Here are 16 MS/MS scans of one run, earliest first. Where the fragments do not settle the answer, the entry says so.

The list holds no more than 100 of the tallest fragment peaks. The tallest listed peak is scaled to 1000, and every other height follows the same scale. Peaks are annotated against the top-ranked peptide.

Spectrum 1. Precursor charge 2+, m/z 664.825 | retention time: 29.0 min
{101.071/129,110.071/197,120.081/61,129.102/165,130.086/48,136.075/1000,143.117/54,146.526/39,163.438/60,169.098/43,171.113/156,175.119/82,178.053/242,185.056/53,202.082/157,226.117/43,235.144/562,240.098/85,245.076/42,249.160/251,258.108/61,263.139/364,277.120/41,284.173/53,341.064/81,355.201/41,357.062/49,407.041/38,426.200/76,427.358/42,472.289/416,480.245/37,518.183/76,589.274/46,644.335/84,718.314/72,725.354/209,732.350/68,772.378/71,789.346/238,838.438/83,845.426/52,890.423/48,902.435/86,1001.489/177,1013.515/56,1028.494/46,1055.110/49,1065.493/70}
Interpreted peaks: y2 284.173; y3 355.201; y5 589.274; y6 718.314; y7 789.346; y8 902.435; y9 1065.493; b2 263.139; b3 426.200; y1-H2O 129.102; y1-NH3 130.086; y7-CH4SO 725.354; y8-CH4SO 838.438; a2 235.144; H immonium 110.071; Y immonium 136.075
Candidates, best first:
  YVYIAESM[+15.9949]AHK at M+1 (almost certain)

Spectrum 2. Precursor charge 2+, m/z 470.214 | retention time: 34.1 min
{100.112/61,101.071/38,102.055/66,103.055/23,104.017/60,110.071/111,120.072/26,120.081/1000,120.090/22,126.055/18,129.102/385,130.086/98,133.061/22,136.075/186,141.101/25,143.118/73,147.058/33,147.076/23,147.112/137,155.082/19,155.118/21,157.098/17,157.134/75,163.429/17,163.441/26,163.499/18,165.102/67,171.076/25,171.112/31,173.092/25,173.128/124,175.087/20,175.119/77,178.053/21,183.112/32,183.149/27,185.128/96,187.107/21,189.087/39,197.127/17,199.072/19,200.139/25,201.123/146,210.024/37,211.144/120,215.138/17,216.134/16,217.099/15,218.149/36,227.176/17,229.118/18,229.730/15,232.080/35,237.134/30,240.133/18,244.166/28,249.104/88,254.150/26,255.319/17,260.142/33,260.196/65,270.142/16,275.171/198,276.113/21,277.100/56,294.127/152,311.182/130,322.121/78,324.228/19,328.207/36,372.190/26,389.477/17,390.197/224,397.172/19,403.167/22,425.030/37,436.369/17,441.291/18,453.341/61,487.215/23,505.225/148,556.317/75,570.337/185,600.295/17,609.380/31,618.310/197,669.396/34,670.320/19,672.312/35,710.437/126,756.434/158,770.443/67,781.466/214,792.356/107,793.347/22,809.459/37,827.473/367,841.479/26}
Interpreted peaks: y1 147.112; y2 218.149; y3 275.171; y4 390.197; y5 505.225; y6 618.310; y7 792.356; b2 322.121; y1-H2O 129.102; y1-NH3 130.086; y2-H2O 200.139; y2-NH3 201.123; y4-H2O 372.190; y5-H2O 487.215; y6-H2O 600.295; a2 294.127; int C[+71.0371]LD 403.167; F immonium 120.081
Candidates, best first:
  FC[+71.0371]LDN[+0.9840]GAK (highly likely)

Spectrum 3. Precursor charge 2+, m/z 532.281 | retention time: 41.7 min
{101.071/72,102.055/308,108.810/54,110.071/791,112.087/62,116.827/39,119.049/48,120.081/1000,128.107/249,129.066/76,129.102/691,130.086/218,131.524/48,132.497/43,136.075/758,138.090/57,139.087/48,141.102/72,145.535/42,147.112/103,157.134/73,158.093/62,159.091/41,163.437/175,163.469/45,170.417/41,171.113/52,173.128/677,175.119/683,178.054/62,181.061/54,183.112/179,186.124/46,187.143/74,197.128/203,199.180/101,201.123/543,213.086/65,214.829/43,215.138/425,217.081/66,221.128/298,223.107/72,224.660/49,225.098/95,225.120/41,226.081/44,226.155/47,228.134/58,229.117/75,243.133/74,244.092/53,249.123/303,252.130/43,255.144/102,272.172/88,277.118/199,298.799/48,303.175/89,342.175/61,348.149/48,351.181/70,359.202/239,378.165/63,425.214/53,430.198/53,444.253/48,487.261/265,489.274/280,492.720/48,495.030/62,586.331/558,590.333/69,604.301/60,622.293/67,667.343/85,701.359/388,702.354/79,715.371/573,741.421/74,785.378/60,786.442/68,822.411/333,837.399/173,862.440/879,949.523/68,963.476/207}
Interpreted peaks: y1 175.119; y2 272.172; y3 359.202; y4 487.261; y5 586.331; y6 715.371; y7 862.440; y8 963.476; b2 201.123; y1-NH3 158.093; y2-NH3 255.144; y3-NH3 342.175; b2-H2O 183.112; a2 173.128; int TFE 378.165; Q immonium 101.071; E immonium 102.055; R-NH3 immonium 112.087; F immonium 120.081
Candidates, best first:
  VTFEVQSPR at M+1 (almost certain)

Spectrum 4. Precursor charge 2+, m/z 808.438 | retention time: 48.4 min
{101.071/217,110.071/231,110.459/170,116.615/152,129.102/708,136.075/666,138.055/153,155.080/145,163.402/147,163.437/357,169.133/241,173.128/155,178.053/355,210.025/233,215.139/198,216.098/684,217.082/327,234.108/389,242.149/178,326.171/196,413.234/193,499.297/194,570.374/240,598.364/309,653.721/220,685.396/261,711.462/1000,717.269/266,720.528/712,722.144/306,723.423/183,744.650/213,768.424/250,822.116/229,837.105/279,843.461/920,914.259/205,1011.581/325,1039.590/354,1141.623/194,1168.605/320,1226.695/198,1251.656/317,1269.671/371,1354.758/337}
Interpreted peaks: y2 234.108; b5 499.297; b6 598.364; b7 685.396; b9 843.461; b11 1039.590; b13 1269.671; y2-H2O 216.098; y2-NH3 217.082; b8-H2O 768.424; b9-H2O++ 413.234; b13-H2O 1251.656; a6 570.374; int PVE 326.171; Q immonium 101.071
Candidates, best first:
  RVVSGVSTGPVETLQS (highly likely)

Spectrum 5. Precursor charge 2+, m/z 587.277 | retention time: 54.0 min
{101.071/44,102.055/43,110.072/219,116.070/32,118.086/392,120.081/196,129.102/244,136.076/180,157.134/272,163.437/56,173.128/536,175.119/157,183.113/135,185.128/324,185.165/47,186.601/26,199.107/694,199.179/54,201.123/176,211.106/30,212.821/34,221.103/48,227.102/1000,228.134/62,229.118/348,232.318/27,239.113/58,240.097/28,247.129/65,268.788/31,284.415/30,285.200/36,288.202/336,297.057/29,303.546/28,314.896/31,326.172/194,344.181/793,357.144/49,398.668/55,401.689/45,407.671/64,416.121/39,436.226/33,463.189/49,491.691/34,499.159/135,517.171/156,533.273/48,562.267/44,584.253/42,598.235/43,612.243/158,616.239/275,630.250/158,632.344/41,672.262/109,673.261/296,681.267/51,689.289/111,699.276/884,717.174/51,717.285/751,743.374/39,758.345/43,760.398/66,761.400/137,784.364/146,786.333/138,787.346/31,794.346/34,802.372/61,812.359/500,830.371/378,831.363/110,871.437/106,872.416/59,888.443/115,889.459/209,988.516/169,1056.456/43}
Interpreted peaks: y1 118.086; y2 247.129; y3 344.181; b2 201.123; b4 463.189; b5 616.239; b6 717.285; b7 830.371; y2-H2O 229.118; y3-H2O 326.172; b2-H2O 183.113; b6-H2O 699.276; b7-H2O 812.359; a2 173.128; a6 689.289; a7 802.372; int PE-CO 199.107; int PE 227.102; int M[+15.9949]DH[+15.9949] 416.121; int M[+15.9949]DH[+15.9949]T 517.171; E immonium 102.055; H immonium 110.072
Candidates, best first:
  SLM[+15.9949]DH[+15.9949]TIPEV (highly likely)

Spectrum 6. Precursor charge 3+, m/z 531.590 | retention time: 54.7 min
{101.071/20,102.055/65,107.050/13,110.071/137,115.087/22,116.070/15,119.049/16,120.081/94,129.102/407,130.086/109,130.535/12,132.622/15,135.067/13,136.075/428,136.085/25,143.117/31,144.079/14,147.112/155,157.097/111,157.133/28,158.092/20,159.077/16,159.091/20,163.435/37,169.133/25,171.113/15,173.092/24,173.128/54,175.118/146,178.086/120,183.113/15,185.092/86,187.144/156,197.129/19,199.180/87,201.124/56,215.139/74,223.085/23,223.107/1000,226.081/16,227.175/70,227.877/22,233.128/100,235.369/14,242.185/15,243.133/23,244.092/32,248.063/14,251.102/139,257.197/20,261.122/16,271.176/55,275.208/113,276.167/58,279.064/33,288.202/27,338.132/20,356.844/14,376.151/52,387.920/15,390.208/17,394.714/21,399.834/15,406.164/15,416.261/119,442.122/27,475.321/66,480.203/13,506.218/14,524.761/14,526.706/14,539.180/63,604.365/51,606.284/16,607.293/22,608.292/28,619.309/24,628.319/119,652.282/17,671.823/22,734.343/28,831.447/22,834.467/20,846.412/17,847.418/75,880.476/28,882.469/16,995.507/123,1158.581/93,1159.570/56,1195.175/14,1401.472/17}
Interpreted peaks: y1 147.112; y2 275.208; y4 475.321; y5 604.365; y7 880.476; y8 995.507; y9 1158.581; y10++ 628.319; y11++ 671.823; b2 251.102; b3 338.132; y1-H2O 129.102; y1-NH3 130.086; y2-H2O 257.197; y10-H2O++ 619.309; a2 223.107; int SP-CO 157.097; int SI-CO 173.128; int SI-H2O 183.113; int SP 185.092; int SI 201.124; int LE-CO 215.139; int PY-CO 233.128; int IK 242.185; int LE 243.133; int PY 261.122; int DM[+31.9898] 279.064; int PYD 376.151; int M[+31.9898]LE 406.164; int PYDM[+31.9898] 539.180; E immonium 102.055; Y immonium 136.075
Candidates, best first:
  SYSPYDM[+31.9898]LESIKK (highly likely)

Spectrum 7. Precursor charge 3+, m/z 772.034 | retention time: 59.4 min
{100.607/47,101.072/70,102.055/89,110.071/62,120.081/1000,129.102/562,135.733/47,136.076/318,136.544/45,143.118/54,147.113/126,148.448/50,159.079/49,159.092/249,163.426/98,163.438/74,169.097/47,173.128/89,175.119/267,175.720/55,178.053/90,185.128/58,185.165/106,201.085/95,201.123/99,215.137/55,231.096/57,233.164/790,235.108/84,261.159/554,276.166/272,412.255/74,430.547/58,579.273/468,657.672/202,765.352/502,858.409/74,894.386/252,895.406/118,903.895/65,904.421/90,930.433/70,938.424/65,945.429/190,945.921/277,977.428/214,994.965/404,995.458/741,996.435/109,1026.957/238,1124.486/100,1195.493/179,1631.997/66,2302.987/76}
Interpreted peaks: y1 175.119; y2 276.166; y5 579.273; y6 765.352; y7 894.386; y9 1124.486; y17++ 977.428; y18++ 1026.957; b2 261.159; y16-NH3++ 895.406; y17-CH4SO++ 945.429; y18-CH4SO++ 994.965; b8-H2O 904.421; a2 233.164; int AE 201.085; int ET 231.096; E immonium 102.055; F immonium 120.081; W immonium 159.092; y18-CH4SO++ isotope 995.458
Candidates, best first:
  FLVM[+15.9949]SDRGPVAETEWSSETR at M+1 (highly likely)

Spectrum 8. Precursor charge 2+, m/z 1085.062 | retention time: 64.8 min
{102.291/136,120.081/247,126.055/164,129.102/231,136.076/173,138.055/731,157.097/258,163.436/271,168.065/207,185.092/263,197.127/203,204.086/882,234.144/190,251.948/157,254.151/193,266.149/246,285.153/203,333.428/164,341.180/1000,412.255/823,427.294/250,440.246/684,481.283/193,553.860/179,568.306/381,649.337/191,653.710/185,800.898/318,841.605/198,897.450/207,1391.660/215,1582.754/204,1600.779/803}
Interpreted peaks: y2 234.144; y6 649.337; y8 897.450; y14++ 800.898; b2 185.092; b4 341.180; b5 440.246; b6 568.306; y1-H2O 129.102; b3-H2O 266.149; a2 157.097; a5 412.255; int PVG 254.151; int GVQ 285.153; F immonium 120.081
Candidates, best first:
  SPVGVQPILNEHTFC[+71.0371]AGLSK at M+1 (more likely than not)
  SPVGVQPILN[+0.9840]EHTFC[+71.0371]AGLSK (less likely)
Deamidation and a 13C precursor both add about 1 Da.

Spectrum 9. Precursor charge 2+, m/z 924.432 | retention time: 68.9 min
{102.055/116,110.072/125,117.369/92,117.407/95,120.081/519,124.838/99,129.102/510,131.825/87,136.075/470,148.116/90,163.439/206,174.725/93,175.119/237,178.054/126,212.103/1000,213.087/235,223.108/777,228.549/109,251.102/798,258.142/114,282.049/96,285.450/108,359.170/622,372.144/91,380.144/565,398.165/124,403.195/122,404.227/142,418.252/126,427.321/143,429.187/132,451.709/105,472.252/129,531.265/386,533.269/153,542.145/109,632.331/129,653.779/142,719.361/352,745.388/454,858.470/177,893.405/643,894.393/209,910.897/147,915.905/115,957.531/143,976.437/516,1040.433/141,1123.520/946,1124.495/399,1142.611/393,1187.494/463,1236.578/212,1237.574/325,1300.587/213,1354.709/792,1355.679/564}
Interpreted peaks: y1 175.119; y4 404.227; y5 533.269; y6 632.331; y7 719.361; y8 893.405; y9 1040.433; y10 1187.494; y11 1300.587; y9-CH4SO 976.437; a3 258.142; E immonium 102.055; F immonium 120.081
Candidates, best first:
  TSPNFLFM[+15.9949]C[+71.0371]SVESAAR at M+1 (highly likely)

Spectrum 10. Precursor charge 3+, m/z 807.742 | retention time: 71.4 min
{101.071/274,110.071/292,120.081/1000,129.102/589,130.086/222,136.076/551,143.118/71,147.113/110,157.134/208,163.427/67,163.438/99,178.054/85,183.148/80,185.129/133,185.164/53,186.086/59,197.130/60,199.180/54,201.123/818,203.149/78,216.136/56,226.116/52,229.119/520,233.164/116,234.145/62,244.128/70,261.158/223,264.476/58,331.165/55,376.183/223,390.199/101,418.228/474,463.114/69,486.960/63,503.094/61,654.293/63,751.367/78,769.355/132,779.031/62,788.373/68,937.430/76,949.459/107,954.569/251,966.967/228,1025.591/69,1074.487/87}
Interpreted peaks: y1 147.113; y2 234.145; y4 418.228; y9 949.459; y18++ 966.967; b2 229.119; b3 376.183; b6 751.367; y1-H2O 129.102; y1-NH3 130.086; y2-H2O 216.136; a2 201.123; int IF-CO 233.164; int IF 261.158; Q immonium 101.071; H immonium 110.071; F immonium 120.081
Candidates, best first:
  DIFIFDGAQHISKPSEAFPSSK (highly likely)

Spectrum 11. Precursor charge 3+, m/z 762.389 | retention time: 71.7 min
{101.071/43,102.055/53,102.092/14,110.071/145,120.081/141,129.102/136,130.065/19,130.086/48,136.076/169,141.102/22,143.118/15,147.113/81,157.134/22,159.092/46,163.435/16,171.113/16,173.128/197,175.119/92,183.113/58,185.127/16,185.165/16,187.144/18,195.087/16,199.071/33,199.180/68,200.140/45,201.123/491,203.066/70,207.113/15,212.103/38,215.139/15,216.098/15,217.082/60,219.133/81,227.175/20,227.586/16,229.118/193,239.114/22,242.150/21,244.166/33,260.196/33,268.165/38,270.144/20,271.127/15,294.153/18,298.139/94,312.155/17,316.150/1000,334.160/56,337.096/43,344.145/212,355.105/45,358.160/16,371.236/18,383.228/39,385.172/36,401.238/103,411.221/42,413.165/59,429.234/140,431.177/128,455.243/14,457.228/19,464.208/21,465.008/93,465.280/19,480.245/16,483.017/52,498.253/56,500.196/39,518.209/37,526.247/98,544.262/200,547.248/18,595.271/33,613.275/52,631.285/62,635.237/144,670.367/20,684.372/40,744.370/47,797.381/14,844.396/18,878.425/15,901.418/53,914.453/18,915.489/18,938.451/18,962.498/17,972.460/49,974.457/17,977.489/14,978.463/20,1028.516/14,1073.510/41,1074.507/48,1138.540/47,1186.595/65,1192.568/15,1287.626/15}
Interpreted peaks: y1 175.119; y3 371.236; y6 670.367; y7 844.396; y8 901.418; y9 972.460; y10 1073.510; y11 1186.595; b2 229.118; b3 316.150; b5 544.262; b3-H2O 298.139; b5-H2O 526.247; a1 102.055; a2 201.123; int LT-CO 187.144; int GH 195.087; int SE-H2O 199.071; int NP 212.103; int LT 215.139; int SE 217.082; int GHV 294.153; int SEVI 429.234; Q immonium 101.071; H immonium 110.071; F immonium 120.081; y10 isotope 1074.507
Candidates, best first:
  EVSEVIFGHVLTAGC[+71.0371]GQNPVR at M+2 (highly likely)

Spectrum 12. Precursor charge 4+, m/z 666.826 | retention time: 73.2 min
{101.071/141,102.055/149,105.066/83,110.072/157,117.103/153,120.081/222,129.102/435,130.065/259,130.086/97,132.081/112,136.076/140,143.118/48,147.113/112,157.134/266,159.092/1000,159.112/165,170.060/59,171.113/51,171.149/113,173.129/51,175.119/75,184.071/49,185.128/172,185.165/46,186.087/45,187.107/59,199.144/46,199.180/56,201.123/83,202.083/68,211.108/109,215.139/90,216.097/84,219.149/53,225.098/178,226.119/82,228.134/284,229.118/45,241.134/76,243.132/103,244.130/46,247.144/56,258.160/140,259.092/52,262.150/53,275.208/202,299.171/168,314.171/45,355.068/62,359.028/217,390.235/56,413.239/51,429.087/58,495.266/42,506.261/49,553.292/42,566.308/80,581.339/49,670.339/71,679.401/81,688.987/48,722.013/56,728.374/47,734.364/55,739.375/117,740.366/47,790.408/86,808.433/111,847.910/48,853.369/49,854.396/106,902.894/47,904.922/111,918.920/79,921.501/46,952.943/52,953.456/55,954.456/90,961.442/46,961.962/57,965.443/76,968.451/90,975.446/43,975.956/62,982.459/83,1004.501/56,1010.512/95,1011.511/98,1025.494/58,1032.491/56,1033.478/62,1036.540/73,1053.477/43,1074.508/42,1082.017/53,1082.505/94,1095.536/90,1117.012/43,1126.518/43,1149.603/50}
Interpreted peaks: y1 147.113; y2 275.208; y3 390.235; y4 553.292; y5 739.375; y6 854.396; y7 982.459; y8 1095.536; y12++ 790.408; y13++ 847.910; y15++ 961.962; y18++ 1126.518; b2 228.134; b3 299.171; b6 670.339; y1-H2O 129.102; y1-NH3 130.086; y3-NH3++ 187.107; y7-NH3 965.443; y15-H2O++ 952.943; y15-NH3++ 953.456; y17-NH3++ 1053.477; b2-NH3 211.108; b17-NH3++ 954.456; int ALE 314.171; Q immonium 101.071; E immonium 102.055; Y immonium 136.076; W immonium 159.092
Candidates, best first:
  VQALEEANNDLENKIQDWYDKK at M+1 (about even)
  VQALEEAN[+0.9840]NDLENKIQDWYDKK (less likely)
  VQALEEANN[+0.9840]DLENKIQDWYDKK (less likely)

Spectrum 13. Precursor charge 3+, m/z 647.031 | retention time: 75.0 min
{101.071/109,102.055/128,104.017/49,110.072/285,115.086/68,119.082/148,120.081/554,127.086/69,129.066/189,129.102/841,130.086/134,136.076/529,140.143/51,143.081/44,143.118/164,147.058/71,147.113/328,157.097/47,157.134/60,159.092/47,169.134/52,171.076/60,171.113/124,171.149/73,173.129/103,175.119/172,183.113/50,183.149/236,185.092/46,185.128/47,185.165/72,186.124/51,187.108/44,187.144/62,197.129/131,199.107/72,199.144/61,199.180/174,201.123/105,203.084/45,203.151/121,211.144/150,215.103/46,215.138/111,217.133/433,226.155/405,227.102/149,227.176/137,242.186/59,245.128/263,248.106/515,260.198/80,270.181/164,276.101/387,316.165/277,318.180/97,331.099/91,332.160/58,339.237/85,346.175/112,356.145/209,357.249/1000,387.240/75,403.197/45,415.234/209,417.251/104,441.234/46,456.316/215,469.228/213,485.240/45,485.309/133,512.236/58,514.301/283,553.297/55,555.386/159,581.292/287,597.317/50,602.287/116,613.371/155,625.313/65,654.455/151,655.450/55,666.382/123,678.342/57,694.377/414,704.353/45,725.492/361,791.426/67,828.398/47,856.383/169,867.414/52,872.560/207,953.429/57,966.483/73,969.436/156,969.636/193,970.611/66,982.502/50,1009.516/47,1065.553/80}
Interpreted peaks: y1 147.113; y2 260.198; y3 357.249; y4 456.316; y5 555.386; y6 654.455; y7 725.492; y8 872.560; y9++ 485.309; b2 276.101; b7 856.383; b8++ 485.240; b14++ 791.426; y1-H2O 129.102; y1-NH3 130.086; y2-H2O 242.186; y3-H2O 339.237; a2 248.106; int AVV 270.181; int PFA 316.165; int FAV 318.180; int PEE 356.145; int PFAV 415.234; int FAVV 417.251; int PEEL 469.228; int PFAVV 514.301; int PKPEE 581.292; int PFAVVV 613.371; int PKPEEL 694.377; E immonium 102.055; F immonium 120.081
Candidates, best first:
  TC[+71.0371]PKPEELPFAVVVPLK at M+1 (highly likely)

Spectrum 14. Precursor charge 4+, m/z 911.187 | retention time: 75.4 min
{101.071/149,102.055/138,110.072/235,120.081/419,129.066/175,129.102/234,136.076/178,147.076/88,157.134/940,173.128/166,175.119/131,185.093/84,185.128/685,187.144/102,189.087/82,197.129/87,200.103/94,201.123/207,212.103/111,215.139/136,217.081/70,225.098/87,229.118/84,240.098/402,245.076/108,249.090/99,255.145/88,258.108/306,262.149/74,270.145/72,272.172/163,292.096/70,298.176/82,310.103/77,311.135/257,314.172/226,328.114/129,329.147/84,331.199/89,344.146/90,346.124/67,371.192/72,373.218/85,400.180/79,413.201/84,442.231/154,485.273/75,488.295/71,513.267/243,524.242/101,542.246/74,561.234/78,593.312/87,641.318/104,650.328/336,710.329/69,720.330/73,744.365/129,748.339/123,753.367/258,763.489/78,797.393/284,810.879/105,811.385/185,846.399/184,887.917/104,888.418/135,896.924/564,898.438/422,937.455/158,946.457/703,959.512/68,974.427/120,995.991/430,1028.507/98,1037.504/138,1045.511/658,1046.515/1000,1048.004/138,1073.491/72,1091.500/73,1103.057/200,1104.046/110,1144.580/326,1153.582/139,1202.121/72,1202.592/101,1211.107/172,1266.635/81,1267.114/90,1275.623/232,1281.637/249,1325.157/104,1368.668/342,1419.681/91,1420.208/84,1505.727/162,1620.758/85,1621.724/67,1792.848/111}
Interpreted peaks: y1 175.119; y2 272.172; y3 373.218; y6 650.328; y7 797.393; y8 898.438; y9 1045.511; y10 1144.580; y11 1281.637; y11++ 641.318; y12 1368.668; y13 1505.727; y13++ 753.367; y14 1620.758; y14++ 810.879; y15++ 846.399; y16 1792.848; y16++ 896.924; y17++ 946.457; y18++ 995.991; y19++ 1046.515; y20++ 1103.057; y21++ 1153.582; y23++ 1275.623; y24++ 1325.157; b2 185.128; b3 314.172; b4 442.231; b5 513.267; b11 1091.500; y2-NH3 255.145; y13-H2O++ 744.365; y16-H2O++ 887.917; y16-NH3++ 888.418; y17-H2O++ 937.455; y19-H2O++ 1037.504; y22-NH3++ 1202.592; y23-NH3++ 1267.114; b10-H2O 974.427; b11-H2O 1073.491; a2 157.134; a5 485.273; int AG 129.066; int TV-CO 173.128; int TL-CO 187.144; int TS 189.087; int TL-H2O 197.129; int QA 200.103; int TV 201.123; int TL 215.139; int DT 217.081; int HS 225.098; int VE 229.118; int EQ-H2O 240.098; int ED 245.076; int M[+15.9949]T 249.090; int EQ 258.108; int GSM[+15.9949] 292.096; int EQA-H2O 311.135; int EDT-H2O 328.114; int EQA 329.147; int VED 344.146; int EDT 346.124; int IEQ 371.192; Q immonium 101.071; E immonium 102.055; H immonium 110.072; F immonium 120.081; Y immonium 136.076; y14++ isotope 811.385
Candidates, best first:
  AIEQAGSM[+15.9949]TSVEDTLTVVTADHSHVFTFGGYTPR at M+1 (almost certain)

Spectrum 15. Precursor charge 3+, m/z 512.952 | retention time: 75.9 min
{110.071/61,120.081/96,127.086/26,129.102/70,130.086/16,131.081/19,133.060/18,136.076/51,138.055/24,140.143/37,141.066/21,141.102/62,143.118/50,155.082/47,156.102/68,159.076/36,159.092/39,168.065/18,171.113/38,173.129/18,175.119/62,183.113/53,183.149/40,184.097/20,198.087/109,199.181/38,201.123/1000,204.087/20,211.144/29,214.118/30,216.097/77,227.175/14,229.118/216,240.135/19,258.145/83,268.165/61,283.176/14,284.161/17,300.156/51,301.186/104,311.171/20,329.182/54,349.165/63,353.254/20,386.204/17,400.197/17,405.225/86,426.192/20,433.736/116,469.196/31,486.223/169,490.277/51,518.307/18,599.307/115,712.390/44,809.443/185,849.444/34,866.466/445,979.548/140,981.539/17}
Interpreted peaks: y1 175.119; y2 349.165; y3 486.223; y4 599.307; y5 712.390; y6 809.443; y6++ 405.225; y7 866.466; y7++ 433.736; y8 979.548; y8++ 490.277; b2 229.118; b3 300.156; y3-NH3 469.196; y7-NH3 849.444; a2 201.123; int GP-CO 127.086; int AS-CO 131.081; int AS-H2O 141.066; int GL-CO 143.118; int GP 155.082; int AS 159.076; int GL 171.113; int PL-CO 183.149; int ASG-H2O 198.087; int LI-CO 199.181; int PL 211.144; int ASG 216.097; int LI 227.175; int SGL-H2O 240.135; int SGL 258.145; int IGP 268.165; int IASG 329.182; H immonium 110.071
Candidates, best first:
  DIASGLIGPLIHC[+71.0371]R at M+1 (highly likely)

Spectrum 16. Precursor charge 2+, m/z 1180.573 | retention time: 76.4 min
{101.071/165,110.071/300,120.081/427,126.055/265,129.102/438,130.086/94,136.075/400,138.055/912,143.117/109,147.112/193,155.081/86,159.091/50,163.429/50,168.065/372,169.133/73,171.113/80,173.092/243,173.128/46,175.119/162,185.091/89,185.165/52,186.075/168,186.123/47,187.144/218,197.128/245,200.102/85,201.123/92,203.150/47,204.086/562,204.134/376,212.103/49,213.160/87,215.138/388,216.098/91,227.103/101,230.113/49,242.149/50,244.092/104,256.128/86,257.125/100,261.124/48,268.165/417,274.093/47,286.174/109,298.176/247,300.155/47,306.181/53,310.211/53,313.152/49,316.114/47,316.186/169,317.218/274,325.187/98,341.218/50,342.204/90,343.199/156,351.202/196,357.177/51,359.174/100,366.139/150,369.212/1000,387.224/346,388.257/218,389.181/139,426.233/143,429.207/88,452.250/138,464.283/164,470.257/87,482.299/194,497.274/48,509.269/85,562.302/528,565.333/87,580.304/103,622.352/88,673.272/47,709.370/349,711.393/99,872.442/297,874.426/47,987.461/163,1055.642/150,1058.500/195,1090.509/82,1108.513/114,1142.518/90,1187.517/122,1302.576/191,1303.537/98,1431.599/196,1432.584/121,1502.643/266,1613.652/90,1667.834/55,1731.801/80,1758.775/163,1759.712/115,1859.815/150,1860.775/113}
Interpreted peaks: y1 147.112; y2 204.134; y3 317.218; y4 388.257; y5 562.302; y6 709.370; y7 872.442; y8 987.461; y9 1058.500; y11 1302.576; y12 1431.599; y13 1502.643; y16 1758.775; y17 1859.815; b2 173.092; b3 286.174; b4 387.224; y1-H2O 129.102; y1-NH3 130.086; y2-H2O 186.123; b2-H2O 155.081; b3-H2O 268.165; b4-H2O 369.212; b5-H2O 482.299; b8-H2O 711.393; int LG-CO 143.117; int LG 171.113; int TL-CO 187.144; int TL-H2O 197.128; int AQ 200.102; int TGA-H2O 212.103; int TL 215.138; int TGA 230.113; int ALG 242.149; int GAQ 257.125; int TLT-H2O 298.176; int AED 316.114; int TLT 316.186; int ITGA 343.199; int C[+71.0371]AL 359.174; Q immonium 101.071; F immonium 120.081; Y immonium 136.075
Candidates, best first:
  ATLTITGAQAEDEADYFC[+71.0371]ALGK at M+1 (highly likely)

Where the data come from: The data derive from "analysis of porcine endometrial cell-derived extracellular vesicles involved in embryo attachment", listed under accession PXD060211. Derived from Sus scrofa domesticus. The study asks how hormone treatment of primary porcine endometrial cells changes the protein cargo of their secreted extracellular vesicles and their effect on embryo attachment. Vesicles from untreated cells and from cells treated with diestrus-like estradiol plus progesterone were compared by proteomics, with three biological replicates per group. Sample conditions: strain: primary endometrial cells; material: extracellular vesicles from cell culture medium; medium: DMEM without fetal bovine serum. Cleavage enzyme: trypsin. Instrument for these spectra: Q Exactive.